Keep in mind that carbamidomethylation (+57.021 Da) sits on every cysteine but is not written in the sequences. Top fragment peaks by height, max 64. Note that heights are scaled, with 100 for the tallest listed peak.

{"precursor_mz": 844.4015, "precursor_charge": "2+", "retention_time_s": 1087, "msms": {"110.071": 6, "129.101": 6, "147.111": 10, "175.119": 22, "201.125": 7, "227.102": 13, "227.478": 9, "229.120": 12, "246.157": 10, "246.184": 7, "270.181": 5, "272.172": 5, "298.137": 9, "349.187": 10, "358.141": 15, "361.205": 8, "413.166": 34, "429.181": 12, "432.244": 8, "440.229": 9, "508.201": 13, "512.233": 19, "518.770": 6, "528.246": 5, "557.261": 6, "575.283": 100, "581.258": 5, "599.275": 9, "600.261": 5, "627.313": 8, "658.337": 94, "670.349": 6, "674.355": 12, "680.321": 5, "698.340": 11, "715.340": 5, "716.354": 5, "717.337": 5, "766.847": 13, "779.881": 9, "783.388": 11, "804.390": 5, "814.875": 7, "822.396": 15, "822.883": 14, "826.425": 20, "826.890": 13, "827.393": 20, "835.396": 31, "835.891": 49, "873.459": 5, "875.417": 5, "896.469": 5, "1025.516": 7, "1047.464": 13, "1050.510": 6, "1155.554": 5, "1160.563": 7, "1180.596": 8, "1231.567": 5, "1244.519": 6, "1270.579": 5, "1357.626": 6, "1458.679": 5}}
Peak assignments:
m/z 175.119: y1 +R
m/z 246.157: y2 +A
m/z 804.390: y8
m/z 875.417: y9 +A
m/z 1047.464: y11 +GN[Deamidated]
m/z 1160.563: y12 +L
m/z 1231.567: y13 +A
m/z 680.321: y14^2 +Q
m/z 779.881: y16^2 +AQ
m/z 528.246: b5
m/z 698.340: b7 +LG
m/z 715.340: y7-H2O
m/z 670.349: a7
m/z 835.396: parent-H2O^2
m/z 835.891: parent-NH3^2
Top hit: EAQQALGN[Deamidated]AAADATEAR, probability 0.98
PTMs: deamidation on N8
Mass error: +4.5 ppm
Protein match: Laminin subunit gamma-1 (LAMC1, F1MD77)
Measured neutral mass: 1686.788 Da
Order not fixed by the main ion series: A2-Q3, A10-E15

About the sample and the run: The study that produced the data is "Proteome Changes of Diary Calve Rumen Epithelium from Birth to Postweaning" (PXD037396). The sample was taken from Bos taurus. The sample: strain: Holstein; material: rumen epithelium. Digestion protease: trypsin. Recorded with HCD fragmentation (instrument: Q Exactive HF).